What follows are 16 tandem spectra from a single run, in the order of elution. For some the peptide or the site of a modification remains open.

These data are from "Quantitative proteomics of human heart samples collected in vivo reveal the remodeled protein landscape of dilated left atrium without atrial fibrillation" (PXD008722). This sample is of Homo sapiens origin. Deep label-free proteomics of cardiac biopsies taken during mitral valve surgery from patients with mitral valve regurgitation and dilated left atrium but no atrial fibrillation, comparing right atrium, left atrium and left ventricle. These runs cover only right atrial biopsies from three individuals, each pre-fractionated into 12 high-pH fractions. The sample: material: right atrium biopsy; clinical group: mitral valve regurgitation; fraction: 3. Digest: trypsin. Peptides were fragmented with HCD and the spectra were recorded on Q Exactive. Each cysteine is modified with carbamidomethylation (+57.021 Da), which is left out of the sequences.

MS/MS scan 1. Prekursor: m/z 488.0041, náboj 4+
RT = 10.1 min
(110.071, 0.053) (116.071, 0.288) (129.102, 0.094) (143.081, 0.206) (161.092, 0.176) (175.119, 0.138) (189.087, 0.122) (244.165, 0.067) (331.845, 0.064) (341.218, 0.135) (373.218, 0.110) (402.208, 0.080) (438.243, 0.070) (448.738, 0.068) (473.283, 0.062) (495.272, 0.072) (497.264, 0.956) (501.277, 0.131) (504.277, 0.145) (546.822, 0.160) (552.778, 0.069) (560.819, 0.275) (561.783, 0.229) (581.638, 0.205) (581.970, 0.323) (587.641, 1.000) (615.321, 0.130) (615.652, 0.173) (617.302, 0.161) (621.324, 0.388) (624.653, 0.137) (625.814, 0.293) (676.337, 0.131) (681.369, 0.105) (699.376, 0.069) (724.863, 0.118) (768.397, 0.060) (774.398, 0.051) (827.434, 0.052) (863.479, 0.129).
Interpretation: STGRVPTQEPTHREPTR
Match confidence: almost certain, 99%
Calculated monoisotopic mass: 1947.9875 Da
Bonds covered: 11 of 16
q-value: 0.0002
Source protein: KN motif and ankyrin repeat domain-containing protein 2 (KANK2, Q63ZY3)
Peaks accounted for:
110.071: Imm-H
161.092: a(2)
175.119: y(1)
189.087: b(2)
331.845: y(8)^3+
373.218: y(3)
402.208: b(4)
448.738: y(7)^2+
473.283: a(5)
497.264: y(8)^2+
501.277: b(5)
552.778: y(9)-H2O^2+
561.783: y(9)^2+
587.641: y(15)^3+
617.302: y(10)-NH3^2+
621.324: y(16)^3+
625.814: y(10)^2+
676.337: y(11)^2+
681.369: b(7)-H2O
699.376: b(7)
724.863: y(12)^2+
774.398: y(13)^2+
827.434: b(8)

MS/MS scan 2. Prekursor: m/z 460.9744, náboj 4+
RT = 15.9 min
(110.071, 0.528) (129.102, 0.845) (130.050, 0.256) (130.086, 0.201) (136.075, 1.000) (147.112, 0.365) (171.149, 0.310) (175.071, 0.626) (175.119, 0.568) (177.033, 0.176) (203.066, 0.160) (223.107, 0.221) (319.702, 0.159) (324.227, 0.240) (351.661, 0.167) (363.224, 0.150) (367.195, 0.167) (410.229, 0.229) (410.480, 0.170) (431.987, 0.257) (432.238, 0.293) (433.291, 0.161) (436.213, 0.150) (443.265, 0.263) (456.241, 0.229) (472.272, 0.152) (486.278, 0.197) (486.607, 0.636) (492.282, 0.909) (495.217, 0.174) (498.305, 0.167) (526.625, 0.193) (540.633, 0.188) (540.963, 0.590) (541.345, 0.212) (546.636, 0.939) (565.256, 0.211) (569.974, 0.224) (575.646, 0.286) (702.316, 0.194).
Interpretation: LLRDPADASEAHESSSR
Match confidence: highly likely, 90%
Calculated monoisotopic mass: 1839.8711 Da
Bonds covered: 6 of 16
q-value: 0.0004
Source protein: Secretogranin-1 (CHGB, P05060)
Peaks accounted for:
110.071: Imm-H
175.119: y(1)
351.661: y(6)^2+
436.213: y(4)
495.217: y(9)^2+
498.305: b(4)
565.256: y(5)
702.316: y(6)

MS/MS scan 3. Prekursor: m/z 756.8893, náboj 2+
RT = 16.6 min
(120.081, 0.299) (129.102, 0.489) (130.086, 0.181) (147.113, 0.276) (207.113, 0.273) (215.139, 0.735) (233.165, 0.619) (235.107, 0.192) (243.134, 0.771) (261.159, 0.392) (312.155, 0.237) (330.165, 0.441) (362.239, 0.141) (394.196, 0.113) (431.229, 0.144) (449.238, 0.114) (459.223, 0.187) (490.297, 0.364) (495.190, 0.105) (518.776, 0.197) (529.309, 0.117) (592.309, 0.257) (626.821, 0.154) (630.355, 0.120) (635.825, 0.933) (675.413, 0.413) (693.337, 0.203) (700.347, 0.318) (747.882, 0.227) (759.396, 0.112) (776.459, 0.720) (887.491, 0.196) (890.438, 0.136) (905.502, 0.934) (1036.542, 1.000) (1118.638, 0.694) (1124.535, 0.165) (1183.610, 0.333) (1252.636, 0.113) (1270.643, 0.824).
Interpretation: LESFMETGKGASKK
Match confidence: almost certain, 99%
Calculated monoisotopic mass: 1511.7654 Da
Bonds covered: 10 of 13
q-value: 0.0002
Source protein: Interferon-inducible double-stranded RNA-dependent protein kinase activator A (PRKRA, O75569)
Peaks accounted for:
120.081: Imm-F
129.102: y(1)-H2O
130.086: y(1)-NH3
147.113: y(1)
207.113: internal SF-CO
215.139: a(2)
235.107: internal SF
243.134: b(2)
312.155: b(3)-H2O
330.165: b(3)
362.239: y(3)
459.223: b(4)-H2O
490.297: y(5)
495.190: internal ESFM
518.776: y(10)^2+
592.309: y(11)^2+
626.821: y(12)-H2O^2+
635.825: y(12)^2+
675.413: y(7)
700.347: y(13)^2+
747.882: prec-H2O^2+
776.459: y(8)
887.491: y(9)-H2O
905.502: y(9)
1036.542: y(10)
1183.610: y(11)
1252.636: y(12)-H2O
1270.643: y(12)

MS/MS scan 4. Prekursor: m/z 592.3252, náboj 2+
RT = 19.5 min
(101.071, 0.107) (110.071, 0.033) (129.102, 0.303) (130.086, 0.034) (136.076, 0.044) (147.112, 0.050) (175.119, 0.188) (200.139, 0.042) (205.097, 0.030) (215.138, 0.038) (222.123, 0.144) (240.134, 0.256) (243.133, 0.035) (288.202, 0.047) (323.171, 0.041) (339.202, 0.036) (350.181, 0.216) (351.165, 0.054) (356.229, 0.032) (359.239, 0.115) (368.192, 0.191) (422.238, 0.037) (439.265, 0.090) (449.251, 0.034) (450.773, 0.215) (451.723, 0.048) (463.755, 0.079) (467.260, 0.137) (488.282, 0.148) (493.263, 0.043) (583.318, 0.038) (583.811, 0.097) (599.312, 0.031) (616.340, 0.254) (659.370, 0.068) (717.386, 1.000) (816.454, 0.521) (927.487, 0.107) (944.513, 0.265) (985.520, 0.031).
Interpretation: (-17.03)-QKQVTQEAIR
Match confidence: almost certain, 99%
Calculated monoisotopic mass: 1182.6357 Da
Bonds covered: 8 of 9
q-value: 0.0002
Source protein: Titin (TTN, Q8WZ42)
Peaks accounted for:
101.071: Imm-Q
175.119: y(1)
222.123: b(2)-H2O
240.134: b(2)
288.202: y(2)
350.181: b(3)-H2O
351.165: b(3)-NH3
356.229: internal KQV
359.239: y(3)
368.192: b(3)
439.265: a(4)
449.251: b(4)-H2O
463.755: y(8)-H2O^2+
467.260: b(4)
488.282: y(4)
583.318: prec-H2O^2+
583.811: prec-NH3^2+
599.312: y(5)-NH3
616.340: y(5)
717.386: y(6)
816.454: y(7)
927.487: y(8)-NH3
944.513: y(8)

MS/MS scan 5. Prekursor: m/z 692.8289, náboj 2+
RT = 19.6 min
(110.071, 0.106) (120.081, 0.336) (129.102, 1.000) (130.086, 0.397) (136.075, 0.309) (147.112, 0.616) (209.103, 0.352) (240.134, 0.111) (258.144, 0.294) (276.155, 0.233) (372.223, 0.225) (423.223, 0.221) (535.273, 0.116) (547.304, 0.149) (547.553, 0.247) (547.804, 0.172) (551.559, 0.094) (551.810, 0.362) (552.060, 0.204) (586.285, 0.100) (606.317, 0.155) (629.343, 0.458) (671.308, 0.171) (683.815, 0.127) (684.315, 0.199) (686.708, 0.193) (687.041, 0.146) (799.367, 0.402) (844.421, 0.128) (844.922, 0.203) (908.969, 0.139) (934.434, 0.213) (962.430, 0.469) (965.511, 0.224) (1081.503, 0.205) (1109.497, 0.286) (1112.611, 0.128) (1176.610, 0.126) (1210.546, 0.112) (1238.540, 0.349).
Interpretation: EADRAQQYFEK
Match confidence: almost certain, 99%
Calculated monoisotopic mass: 1383.6419 Da
Bonds covered: 6 of 10
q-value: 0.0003
Source protein: Formin-binding protein 1 (FNBP1, Q96RU3)
Peaks accounted for:
120.081: Imm-F
129.102: y(1)-H2O
130.086: y(1)-NH3
136.075: Imm-Y
147.112: y(1)
258.144: y(2)-H2O
276.155: y(2)
423.223: y(3)
535.273: y(8)^2+
586.285: y(4)
671.308: b(6)
683.815: prec-H2O^2+
684.315: prec-NH3^2+
799.367: b(7)
934.434: a(8)
962.430: b(8)
1081.503: a(9)
1109.497: b(9)
1210.546: a(10)
1238.540: b(10)

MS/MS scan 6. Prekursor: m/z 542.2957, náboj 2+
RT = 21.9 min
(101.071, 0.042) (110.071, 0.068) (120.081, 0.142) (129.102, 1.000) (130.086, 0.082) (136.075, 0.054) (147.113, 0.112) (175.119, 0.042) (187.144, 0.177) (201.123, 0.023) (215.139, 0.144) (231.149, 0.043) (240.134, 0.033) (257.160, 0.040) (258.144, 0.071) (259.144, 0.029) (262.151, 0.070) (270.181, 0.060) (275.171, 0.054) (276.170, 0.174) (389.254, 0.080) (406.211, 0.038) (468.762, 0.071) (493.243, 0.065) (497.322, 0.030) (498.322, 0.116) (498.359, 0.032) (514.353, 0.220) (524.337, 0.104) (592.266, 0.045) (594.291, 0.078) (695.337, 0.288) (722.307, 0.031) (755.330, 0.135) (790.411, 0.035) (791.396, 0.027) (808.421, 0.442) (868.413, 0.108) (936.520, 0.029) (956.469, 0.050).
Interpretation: FKITTSMQK
Match confidence: almost certain, 99%
Calculated monoisotopic mass: 1082.5794 Da
Bonds covered: 8 of 8
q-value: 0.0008
Source protein: Cullin-2 (CUL2, Q13617)
Peaks accounted for:
101.071: Imm-Q
120.081: Imm-F
129.102: y(1)-H2O
130.086: y(1)-NH3
147.113: y(1)
187.144: internal IT-CO
215.139: internal IT
257.160: y(2)-H2O
258.144: y(2)-NH3
259.144: b(2)-NH3
275.171: y(2)
276.170: b(2)
389.254: b(3)
406.211: y(3)
468.762: y(8)^2+
493.243: y(4)
594.291: y(5)
695.337: y(6)
790.411: y(7)-H2O
808.421: y(7)
936.520: y(8)

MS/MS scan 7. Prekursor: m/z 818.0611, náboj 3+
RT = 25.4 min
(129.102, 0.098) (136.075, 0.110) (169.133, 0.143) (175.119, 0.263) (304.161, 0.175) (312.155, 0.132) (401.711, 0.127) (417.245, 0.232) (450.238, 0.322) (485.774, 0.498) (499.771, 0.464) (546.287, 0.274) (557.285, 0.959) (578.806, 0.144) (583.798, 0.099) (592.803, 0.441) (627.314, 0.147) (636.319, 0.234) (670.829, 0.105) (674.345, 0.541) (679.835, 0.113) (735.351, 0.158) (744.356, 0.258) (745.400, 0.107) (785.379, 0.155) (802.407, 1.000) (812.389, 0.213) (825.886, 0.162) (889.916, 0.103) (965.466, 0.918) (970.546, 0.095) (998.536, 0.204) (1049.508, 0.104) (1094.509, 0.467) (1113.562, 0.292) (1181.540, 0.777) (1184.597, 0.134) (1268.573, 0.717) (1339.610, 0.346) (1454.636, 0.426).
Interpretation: SKRQTSGGPVDASSEYQQELER
Match confidence: almost certain, 99%
Calculated monoisotopic mass: 2451.1626 Da
Bonds covered: 15 of 21
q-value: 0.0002
Source protein: ATP synthase peripheral stalk subunit F6, mitochondrial (ATP5PF, P18859)
Peaks accounted for:
136.075: Imm-Y
175.119: y(1)
304.161: y(2)
312.155: internal PVD
401.711: b(8)^2+
417.245: y(3)
450.238: b(9)^2+
499.771: b(10)^2+
546.287: y(4)
557.285: b(11)^2+
583.798: b(12)-H2O^2+
592.803: b(12)^2+
627.314: b(13)-H2O^2+
636.319: b(13)^2+
670.829: b(14)-H2O^2+
674.345: y(5)
679.835: b(14)^2+
735.351: b(15)-H2O^2+
744.356: b(15)^2+
745.400: b(7)
802.407: b(8)
812.389: prec-NH3^3+
825.886: b(16)^2+
889.916: b(17)^2+
965.466: y(7)
970.546: a(10)
998.536: b(10)
1094.509: y(8)
1113.562: b(11)
1181.540: y(9)
1184.597: b(12)
1268.573: y(10)
1339.610: y(11)
1454.636: y(12)

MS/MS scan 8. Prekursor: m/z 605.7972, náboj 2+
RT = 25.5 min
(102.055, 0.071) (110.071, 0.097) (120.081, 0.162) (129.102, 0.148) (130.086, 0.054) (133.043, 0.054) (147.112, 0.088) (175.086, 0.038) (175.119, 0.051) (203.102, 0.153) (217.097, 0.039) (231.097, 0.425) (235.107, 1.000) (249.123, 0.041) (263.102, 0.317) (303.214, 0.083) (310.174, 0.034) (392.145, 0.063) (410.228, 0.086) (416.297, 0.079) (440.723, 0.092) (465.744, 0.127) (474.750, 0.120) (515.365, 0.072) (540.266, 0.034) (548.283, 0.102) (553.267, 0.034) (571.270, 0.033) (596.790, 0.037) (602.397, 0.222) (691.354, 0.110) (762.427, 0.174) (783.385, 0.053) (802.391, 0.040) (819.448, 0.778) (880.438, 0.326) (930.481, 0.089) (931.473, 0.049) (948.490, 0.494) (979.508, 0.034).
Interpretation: DFEGCSVLRK
Match confidence: almost certain, 99%
Calculated monoisotopic mass: 1209.5812 Da
Bonds covered: 9 of 9
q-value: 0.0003
Source protein: Tyrosine-protein phosphatase non-receptor type 23 (PTPN23, Q9H3S7)
Peaks accounted for:
102.055: Imm-E
120.081: Imm-F
129.102: y(1)-H2O
130.086: y(1)-NH3
133.043: Imm-C(cam)
147.112: y(1)
235.107: a(2)
263.102: b(2)
303.214: y(2)
392.145: b(3)
410.228: y(7)^2+
416.297: y(3)
465.744: y(8)-H2O^2+
474.750: y(8)^2+
515.365: y(4)
548.283: y(9)^2+
596.790: prec-H2O^2+
602.397: y(5)
762.427: y(6)
819.448: y(7)
930.481: y(8)-H2O
931.473: y(8)-NH3
948.490: y(8)

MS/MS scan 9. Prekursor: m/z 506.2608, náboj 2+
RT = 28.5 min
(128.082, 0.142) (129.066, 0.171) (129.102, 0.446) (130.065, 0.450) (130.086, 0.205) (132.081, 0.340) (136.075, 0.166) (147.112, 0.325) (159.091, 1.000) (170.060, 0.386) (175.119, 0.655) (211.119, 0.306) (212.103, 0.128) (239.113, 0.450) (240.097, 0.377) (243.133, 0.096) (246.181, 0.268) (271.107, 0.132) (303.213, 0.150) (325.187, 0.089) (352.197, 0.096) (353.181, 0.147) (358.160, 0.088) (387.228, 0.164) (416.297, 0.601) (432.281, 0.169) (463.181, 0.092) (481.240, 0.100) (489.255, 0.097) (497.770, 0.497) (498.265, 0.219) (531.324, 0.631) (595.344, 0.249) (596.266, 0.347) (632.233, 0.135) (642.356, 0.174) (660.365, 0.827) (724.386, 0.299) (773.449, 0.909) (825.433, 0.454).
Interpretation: WTEYSVVK
Match confidence: almost certain, 99%
Calculated monoisotopic mass: 1010.5073 Da
Bonds covered: 6 of 7
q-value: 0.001
Source protein: Titin (TTN, Q8WZ42)
Peaks accounted for:
129.102: y(1)-H2O
130.086: y(1)-NH3
136.075: Imm-Y
147.112: y(1)
159.091: Imm-W
246.181: y(2)
432.281: y(4)
595.344: y(5)
724.386: y(6)
825.433: y(7)

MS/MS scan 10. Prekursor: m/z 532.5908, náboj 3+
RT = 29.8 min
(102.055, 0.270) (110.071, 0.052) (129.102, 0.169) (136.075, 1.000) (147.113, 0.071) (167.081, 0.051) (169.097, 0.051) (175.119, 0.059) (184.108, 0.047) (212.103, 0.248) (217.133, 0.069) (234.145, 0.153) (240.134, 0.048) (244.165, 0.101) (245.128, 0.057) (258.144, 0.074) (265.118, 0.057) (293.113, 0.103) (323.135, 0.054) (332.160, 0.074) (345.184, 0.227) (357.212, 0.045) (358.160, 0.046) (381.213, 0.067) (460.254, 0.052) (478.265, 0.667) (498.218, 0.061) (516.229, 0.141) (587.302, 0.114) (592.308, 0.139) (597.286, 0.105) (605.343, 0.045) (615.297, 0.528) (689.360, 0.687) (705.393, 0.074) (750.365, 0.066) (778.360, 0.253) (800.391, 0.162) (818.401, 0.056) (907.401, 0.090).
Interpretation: KEEEVYEPNPFSK
Match confidence: almost certain, 99%
Calculated monoisotopic mass: 1594.7515 Da
Bonds covered: 10 of 12
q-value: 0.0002
Source protein: Muscular LMNA-interacting protein (MLIP, Q5VWP3)
Peaks accounted for:
102.055: Imm-E
129.102: y(1)-H2O
136.075: Imm-Y
147.113: y(1)
184.108: internal PN-CO
212.103: internal PN
217.133: internal PF-CO
234.145: y(2)
240.134: b(2)-H2O
245.128: internal PF
258.144: b(2)
265.118: internal YE-CO
293.113: internal YE
332.160: internal PFS
345.184: y(6)^2+
358.160: internal EEV
381.213: y(3)
460.254: y(4)-H2O
478.265: y(4)
498.218: b(4)-H2O
516.229: b(4)
587.302: a(5)
592.308: y(5)
597.286: b(5)-H2O
615.297: b(5)
689.360: y(6)
750.365: a(6)
778.360: b(6)
800.391: y(7)-H2O
818.401: y(7)
907.401: b(7)

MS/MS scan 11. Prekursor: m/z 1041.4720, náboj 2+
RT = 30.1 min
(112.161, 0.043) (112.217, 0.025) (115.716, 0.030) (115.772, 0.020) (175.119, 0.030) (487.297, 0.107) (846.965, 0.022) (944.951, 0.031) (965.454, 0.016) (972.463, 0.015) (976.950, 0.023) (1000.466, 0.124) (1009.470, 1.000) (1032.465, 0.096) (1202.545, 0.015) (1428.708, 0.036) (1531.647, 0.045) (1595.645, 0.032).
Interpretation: EREMVATQQEM(+15.99)MDAQLR
Match confidence: about even, 50%
Other possibilities: EREMVATQQEMM(+15.99)DAQLR, about even, 40%; other, less likely, 10%
Localization is not certain.
Source protein: NADH dehydrogenase [ubiquinone] 1 beta subcomplex subunit 7 (NDUFB7, P17568)
Peaks accounted for under the best match:
175.119: y(1)
487.297: y(4)
944.951: y(16)-CH4SO^2+
976.950: y(16)^2+
1009.470: prec-CH4SO^2+
1032.465: prec-H2O^2+
1202.545: b(10)
1531.647: b(13)-CH4SO
1595.645: b(13)

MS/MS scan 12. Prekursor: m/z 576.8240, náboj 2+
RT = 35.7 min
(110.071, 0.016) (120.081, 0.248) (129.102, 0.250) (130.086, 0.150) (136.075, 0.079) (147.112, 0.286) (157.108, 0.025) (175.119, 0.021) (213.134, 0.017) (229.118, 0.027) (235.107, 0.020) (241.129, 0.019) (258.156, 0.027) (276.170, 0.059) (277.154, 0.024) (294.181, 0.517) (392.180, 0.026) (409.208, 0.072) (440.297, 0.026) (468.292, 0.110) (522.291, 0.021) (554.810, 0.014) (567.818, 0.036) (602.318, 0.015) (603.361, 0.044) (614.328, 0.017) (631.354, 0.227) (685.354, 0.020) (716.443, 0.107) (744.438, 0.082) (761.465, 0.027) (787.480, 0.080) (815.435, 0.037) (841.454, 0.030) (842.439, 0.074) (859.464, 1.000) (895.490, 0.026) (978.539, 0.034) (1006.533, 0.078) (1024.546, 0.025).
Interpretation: RTPLYIDFK
Match confidence: almost certain, 99%
Calculated monoisotopic mass: 1151.6339 Da
Bonds covered: 6 of 8
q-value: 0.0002
Source protein: Bone morphogenetic protein 10 (BMP10, O95393)
Peaks accounted for:
120.081: Imm-F
129.102: y(1)-H2O
130.086: y(1)-NH3
136.075: Imm-Y
147.112: y(1)
229.118: internal ID
241.129: b(2)-NH3
258.156: b(2)
276.170: y(2)-H2O
277.154: y(2)-NH3
294.181: y(2)
392.180: y(3)-NH3
409.208: y(3)
440.297: a(4)
468.292: b(4)
522.291: y(4)
567.818: prec-H2O^2+
602.318: internal PLYID
603.361: a(5)
614.328: b(5)-NH3
631.354: b(5)
685.354: y(5)
716.443: a(6)
744.438: b(6)
841.454: b(7)-H2O
842.439: b(7)-NH3
859.464: b(7)
895.490: y(7)
978.539: a(8)
1006.533: b(8)

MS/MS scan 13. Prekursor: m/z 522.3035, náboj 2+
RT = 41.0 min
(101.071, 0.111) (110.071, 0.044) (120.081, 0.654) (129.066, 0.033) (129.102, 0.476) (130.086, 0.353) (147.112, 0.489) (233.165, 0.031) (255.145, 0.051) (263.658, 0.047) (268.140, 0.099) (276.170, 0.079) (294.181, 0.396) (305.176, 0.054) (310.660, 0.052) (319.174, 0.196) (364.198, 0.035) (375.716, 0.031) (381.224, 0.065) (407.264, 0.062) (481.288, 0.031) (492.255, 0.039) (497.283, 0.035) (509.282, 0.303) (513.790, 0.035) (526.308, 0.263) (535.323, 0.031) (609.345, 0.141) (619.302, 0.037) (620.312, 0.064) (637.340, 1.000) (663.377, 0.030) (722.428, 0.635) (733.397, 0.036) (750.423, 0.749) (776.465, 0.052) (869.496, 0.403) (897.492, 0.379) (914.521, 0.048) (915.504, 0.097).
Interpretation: (-17.03)-QRLQQLFK
Match confidence: almost certain, 99%
Calculated monoisotopic mass: 1042.5924 Da
Bonds covered: 6 of 7
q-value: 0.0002
Source protein: Mitochondrial import receptor subunit TOM7 homolog (TOMM7, Q9P0U1)
Peaks accounted for:
101.071: Imm-Q
120.081: Imm-F
129.102: y(1)-H2O
130.086: y(1)-NH3
147.112: y(1)
255.145: b(4)^2+
268.140: b(2)
276.170: y(2)-H2O
294.181: y(2)
310.660: b(5)-NH3^2+
319.174: b(5)^2+
364.198: b(3)-NH3
375.716: b(6)^2+
381.224: b(3)
407.264: y(3)
481.288: a(4)
492.255: b(4)-NH3
509.282: b(4)
513.790: prec-NH3^2+
526.308: internal RLQQ
535.323: y(4)
609.345: a(5)
620.312: b(5)-NH3
637.340: b(5)
663.377: y(5)
722.428: a(6)
733.397: b(6)-NH3
750.423: b(6)
776.465: y(6)
869.496: a(7)
897.492: b(7)

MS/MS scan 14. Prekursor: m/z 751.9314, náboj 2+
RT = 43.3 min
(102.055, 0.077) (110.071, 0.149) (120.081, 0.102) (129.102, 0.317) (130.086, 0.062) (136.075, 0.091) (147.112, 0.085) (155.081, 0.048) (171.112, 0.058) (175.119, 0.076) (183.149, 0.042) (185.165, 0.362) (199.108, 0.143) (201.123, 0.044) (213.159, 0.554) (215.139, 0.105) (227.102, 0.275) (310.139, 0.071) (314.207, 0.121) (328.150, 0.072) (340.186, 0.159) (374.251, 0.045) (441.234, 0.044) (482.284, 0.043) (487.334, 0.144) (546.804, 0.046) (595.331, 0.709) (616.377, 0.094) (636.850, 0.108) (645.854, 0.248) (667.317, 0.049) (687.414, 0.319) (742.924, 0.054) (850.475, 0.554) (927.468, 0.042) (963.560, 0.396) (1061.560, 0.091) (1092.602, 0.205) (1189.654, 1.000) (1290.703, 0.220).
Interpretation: VLTPELYAELRAK
Match confidence: almost certain, 99%
Calculated monoisotopic mass: 1501.8504 Da
Bonds covered: 10 of 12
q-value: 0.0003
Source protein: Creatine kinase B-type (CKB, P12277)
Peaks accounted for:
102.055: Imm-E
129.102: y(1)-H2O
130.086: y(1)-NH3
136.075: Imm-Y
147.112: y(1)
171.112: internal TP-CO
185.165: a(2)
199.108: internal TP
201.123: y(2)-NH3
213.159: b(2)
215.139: internal LT
227.102: internal PE
310.139: internal TPE-H2O
314.207: b(3)
328.150: internal TPE
340.186: internal PEL
374.251: y(3)
441.234: internal LTPE
482.284: y(8)^2+
487.334: y(4)
546.804: y(9)^2+
595.331: y(10)^2+
616.377: y(5)
636.850: y(11)-H2O^2+
645.854: y(11)^2+
687.414: y(6)
742.924: prec-H2O^2+
850.475: y(7)
963.560: y(8)
1092.602: y(9)
1189.654: y(10)
1290.703: y(11)

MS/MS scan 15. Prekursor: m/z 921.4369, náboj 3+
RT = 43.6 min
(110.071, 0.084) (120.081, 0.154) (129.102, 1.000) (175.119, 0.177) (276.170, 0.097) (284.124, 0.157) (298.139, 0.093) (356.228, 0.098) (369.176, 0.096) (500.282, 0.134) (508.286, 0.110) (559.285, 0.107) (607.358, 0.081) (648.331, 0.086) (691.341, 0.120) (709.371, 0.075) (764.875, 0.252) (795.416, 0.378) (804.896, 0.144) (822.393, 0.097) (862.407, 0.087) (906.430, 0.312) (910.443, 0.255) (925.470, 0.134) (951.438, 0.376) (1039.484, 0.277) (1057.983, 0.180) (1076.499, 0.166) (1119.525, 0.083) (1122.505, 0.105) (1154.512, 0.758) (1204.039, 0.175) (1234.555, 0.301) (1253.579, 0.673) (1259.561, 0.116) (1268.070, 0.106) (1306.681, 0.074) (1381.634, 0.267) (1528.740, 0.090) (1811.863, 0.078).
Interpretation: KVQYESSEPADFKVDEDGMVYAVR
Match confidence: almost certain, 99%
Calculated monoisotopic mass: 2761.2905 Da
Bonds covered: 17 of 23
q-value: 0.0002
Source protein: Cadherin-2 (CDH2, P19022)
Peaks accounted for:
120.081: Imm-F
175.119: y(1)
276.170: internal FK
284.124: internal PAD
298.139: internal EPA
356.228: b(3)
508.286: y(4)
559.285: internal PADFK
607.358: y(5)
648.331: b(5)
691.341: y(12)^2+
764.875: y(13)^2+
795.416: y(7)
804.896: b(14)^2+
822.393: b(7)
862.407: b(15)^2+
906.430: y(16)^2+
910.443: y(8)
951.438: b(8)
1039.484: y(9)
1057.983: y(19)^2+
1119.525: b(10)
1122.505: y(20)^2+
1154.512: y(10)
1204.039: y(21)^2+
1234.555: b(11)
1253.579: y(11)
1259.561: y(22)-NH3^2+
1268.070: y(22)^2+
1381.634: b(12)
1528.740: y(13)
1811.863: y(16)

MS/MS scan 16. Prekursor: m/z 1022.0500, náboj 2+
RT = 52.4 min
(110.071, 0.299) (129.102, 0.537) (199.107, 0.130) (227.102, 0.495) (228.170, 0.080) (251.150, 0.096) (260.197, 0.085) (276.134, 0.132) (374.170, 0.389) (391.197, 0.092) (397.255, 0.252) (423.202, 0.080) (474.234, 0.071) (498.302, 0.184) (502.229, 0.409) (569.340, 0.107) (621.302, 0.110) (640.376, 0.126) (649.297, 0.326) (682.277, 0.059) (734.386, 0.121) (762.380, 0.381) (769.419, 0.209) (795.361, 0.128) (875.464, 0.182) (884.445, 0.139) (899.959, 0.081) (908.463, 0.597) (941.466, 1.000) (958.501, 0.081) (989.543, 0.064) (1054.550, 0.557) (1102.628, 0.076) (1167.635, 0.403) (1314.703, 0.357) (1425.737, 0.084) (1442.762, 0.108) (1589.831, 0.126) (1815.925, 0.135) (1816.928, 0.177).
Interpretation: KVPEFQFLIGDEAATHLK
Match confidence: almost certain, 99%
Calculated monoisotopic mass: 2042.0837 Da
Bonds covered: 14 of 17
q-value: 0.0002
Source protein: Mannose-6-phosphate isomerase (MPI, P34949)
Peaks accounted for:
110.071: Imm-H
129.102: y(1)-H2O
199.107: internal PE-CO
227.102: internal PE
228.170: b(2)
251.150: internal HL
260.197: y(2)
276.134: internal FQ
374.170: internal PEF
397.255: y(3)
423.202: internal FQF
498.302: y(4)
502.229: internal PEFQ
569.340: y(5)
640.376: y(6)
649.297: internal PEFQF
762.380: internal PEFQFL
769.419: y(7)
884.445: y(8)
899.959: y(16)-NH3^2+
908.463: y(16)^2+
941.466: y(9)
989.543: b(8)
1054.550: y(10)
1102.628: b(9)
1167.635: y(11)
1314.703: y(12)
1425.737: y(13)-NH3
1442.762: y(13)
1589.831: y(14)
1815.925: y(16)
1816.928: y(16) 13C